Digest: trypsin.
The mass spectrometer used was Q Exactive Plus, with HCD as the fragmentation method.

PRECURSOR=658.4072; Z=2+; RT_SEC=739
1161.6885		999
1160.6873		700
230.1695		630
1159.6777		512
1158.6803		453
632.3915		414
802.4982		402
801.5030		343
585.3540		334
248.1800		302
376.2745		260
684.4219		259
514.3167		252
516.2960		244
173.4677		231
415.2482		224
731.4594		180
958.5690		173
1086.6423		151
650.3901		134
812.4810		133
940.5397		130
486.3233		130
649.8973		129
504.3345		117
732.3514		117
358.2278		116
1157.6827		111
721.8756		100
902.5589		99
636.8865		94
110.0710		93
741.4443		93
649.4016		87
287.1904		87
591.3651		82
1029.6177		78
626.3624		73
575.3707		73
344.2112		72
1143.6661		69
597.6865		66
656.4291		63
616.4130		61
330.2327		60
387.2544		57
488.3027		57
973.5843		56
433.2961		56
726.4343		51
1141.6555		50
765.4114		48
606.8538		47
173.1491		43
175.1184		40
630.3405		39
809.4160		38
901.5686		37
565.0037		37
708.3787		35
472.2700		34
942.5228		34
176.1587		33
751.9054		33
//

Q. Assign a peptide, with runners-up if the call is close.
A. [TMT6plex]-GAGVAVGAQK[TMT6plex] (confidence 99%)

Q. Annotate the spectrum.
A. y1 (376.2745), y2 (504.3345), y3 (575.3707), y4 (632.3915), y5 (731.4594), y6 (802.4982), y7 (901.5686), y9 (1029.6177), b1 (287.1904), b2 (358.2278), b3 (415.2482), b4 (514.3167), b5 (585.3540), b6 (684.4219), b7 (741.4443), b8 (812.4810), b9 (940.5397), y2-H2O (486.3233), a2 (330.2327), a3 (387.2544), a6 (656.4291), parent-H2O 2+ (649.4016), parent-NH3 2+ (649.8973), tag ion (230.1695)